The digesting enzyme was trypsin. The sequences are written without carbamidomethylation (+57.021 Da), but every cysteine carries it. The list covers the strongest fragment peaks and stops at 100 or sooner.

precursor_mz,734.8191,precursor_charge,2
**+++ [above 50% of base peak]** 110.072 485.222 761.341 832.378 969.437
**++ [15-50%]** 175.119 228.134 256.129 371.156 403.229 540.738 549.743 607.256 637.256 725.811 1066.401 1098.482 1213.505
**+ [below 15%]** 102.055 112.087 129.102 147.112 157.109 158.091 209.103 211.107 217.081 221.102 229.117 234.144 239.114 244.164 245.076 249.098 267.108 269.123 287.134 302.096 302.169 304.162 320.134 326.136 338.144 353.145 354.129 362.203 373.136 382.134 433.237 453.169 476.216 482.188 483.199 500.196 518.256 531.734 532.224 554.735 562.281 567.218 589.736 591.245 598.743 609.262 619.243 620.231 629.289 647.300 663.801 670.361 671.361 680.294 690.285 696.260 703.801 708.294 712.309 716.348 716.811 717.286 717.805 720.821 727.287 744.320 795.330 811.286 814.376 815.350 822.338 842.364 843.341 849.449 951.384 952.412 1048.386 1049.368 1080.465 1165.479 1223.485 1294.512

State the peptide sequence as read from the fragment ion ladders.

The precursor ion (m/z 734.8191, charge 2+) has a neutral mass of 1467.624 Da.

y series from the C-terminal end, starting value H2O + H+ (19.018):
y1 175.119: +156.101 = R
y2 304.162: +129.043 = E
y3 403.229: +99.067 = V
y4 518.256: +115.027 = D
y5 647.300: +129.044 = E
y6 761.341: +114.041 = N
y7 832.378: +71.037 = A
y8 969.437: +137.059 = H
y9 1098.482: +129.045 = E
y10 1213.505: +115.023 = D
Step from the last y ion to MH+: 255.13 = a gap (residues unknown)

Reading from the N-terminal end, the b series starts at a proton (1.007):
b ion 256.129: +255.122 = a gap (residues unknown)
b ion 371.156: +115.027 = D
b ion 500.196: +129.040 = E
b ion 637.256: +137.060 = H
b ion 708.294: +71.038 = A
b ion 822.338: +114.044 = N
b ion 951.384: +129.046 = E
b ion 1066.401: +115.017 = D
b ion 1165.479: +99.078 = V
b ion 1294.512: +129.033 = E
Gap between the last b ion and the whole peptide (MH+, less water): 156.11 = R

That gives [gap 255.122]DEHANEDVER; these steps do not settle the rest.

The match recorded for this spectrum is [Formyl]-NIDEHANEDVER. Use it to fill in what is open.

Gap 255.122 -> [Formyl]-NI (255.122)
Whole peptide: calculated 1467.623 Da, measured 1467.624.

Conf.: probable, 85%
Peak labels: 102.055 [immonium E], 110.072 [immonium H], 112.087 [immonium R-NH3], 157.109 [y1-H2O], 158.091 [y1-NH3], 175.119 [y1], 209.103 [int(HA)], 217.081 [int(DE-CO)], 228.134 [a2], 229.117 [int(ID)], 239.114 [int(EH-CO)], 245.076 [int(DE)], 249.098 [int(EH-H2O)], 256.129 [b2], 267.108 [int(EH)], 287.134 [y2-NH3], 304.162 [y2], 320.134 [int(EHA-H2O)], 338.144 [int(EHA)], 353.145 [b3-H2O], 354.129 [b3-NH3], 371.156 [b3], 382.134 [int(DEH)], 403.229 [y3], 453.169 [int(DEHA)], 476.216 [y8-H2O 2+], 482.188 [b4-H2O], 485.222 [y8 2+], 500.196 [b4], 518.256 [y4], 540.738 [y9-H2O 2+], 549.743 [y9 2+], 598.743 [y10-NH3 2+], 607.256 [y10 2+], 609.262 [a5], 619.243 [b5-H2O], 620.231 [b5-NH3], 629.289 [y5-H2O], 637.256 [b5], 647.300 [y5], 663.801 [y11 2+], 690.285 [b6-H2O], 708.294 [b6], 725.811 [precursor-H2O 2+], 744.320 [y6-NH3], 761.341 [y6], 814.376 [y7-H2O], 815.350 [y7-NH3], 822.338 [b7], 832.378 [y7], 951.384 [b8], 952.412 [y8-NH3], 969.437 [y8], 1048.386 [b9-H2O], 1049.368 [b9-NH3], 1066.401 [b9], 1080.465 [y9-H2O], 1098.482 [y9], 1165.479 [b10], 1213.505 [y10], 1294.512 [b11]